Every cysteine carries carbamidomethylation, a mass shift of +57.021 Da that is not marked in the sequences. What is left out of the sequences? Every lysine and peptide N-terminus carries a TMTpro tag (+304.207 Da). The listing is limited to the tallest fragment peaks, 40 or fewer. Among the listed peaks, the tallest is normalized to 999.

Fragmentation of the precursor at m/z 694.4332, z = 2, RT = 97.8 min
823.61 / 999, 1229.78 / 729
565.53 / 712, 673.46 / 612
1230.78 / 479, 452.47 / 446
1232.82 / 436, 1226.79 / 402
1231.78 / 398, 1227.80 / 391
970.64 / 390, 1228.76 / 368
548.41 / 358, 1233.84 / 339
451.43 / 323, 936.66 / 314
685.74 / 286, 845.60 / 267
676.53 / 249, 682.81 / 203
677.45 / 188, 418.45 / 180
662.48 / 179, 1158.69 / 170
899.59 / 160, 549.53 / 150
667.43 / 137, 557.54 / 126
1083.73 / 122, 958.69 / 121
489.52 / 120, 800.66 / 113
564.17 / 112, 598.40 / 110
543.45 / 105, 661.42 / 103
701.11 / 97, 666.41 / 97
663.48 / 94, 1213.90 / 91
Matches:
- LAVQEILAAR: 0.90
PTMs: only the fixed ones; Molecular formula: C56[13C]7H111N15[15N]2O17; Precursor error: -0.1 ppm; Intensity explained: 16%; Bonds covered: 6 of 9; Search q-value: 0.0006; From protein: Ankyrin repeat domain-containing protein 33B (Ankrd33b, Q3U0L2); Order not fixed by the main ion series: Q4-E5, L7-A9
Marked peaks: 418.45 (b1), 489.52 (b2), 543.45 (y5), 685.74 (precursor-H2O^2+), 800.66 (y7), 845.60 (b5), 899.59 (y8), 958.69 (b6), 970.64 (y9), 1213.90 (b9)

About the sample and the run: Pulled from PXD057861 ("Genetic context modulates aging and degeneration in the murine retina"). The sample was prepared from Mus musculus. Conditions of this sample: material: retina; mixed conditions: nine mouse strains at 4, 12 and 18 months, both sexes, plus pooled carrier channel. The digesting enzyme was trypsin. Acquisition details: instrument Orbitrap Eclipse, fragmentation CID. Fragment tolerance: 0.5 m/z.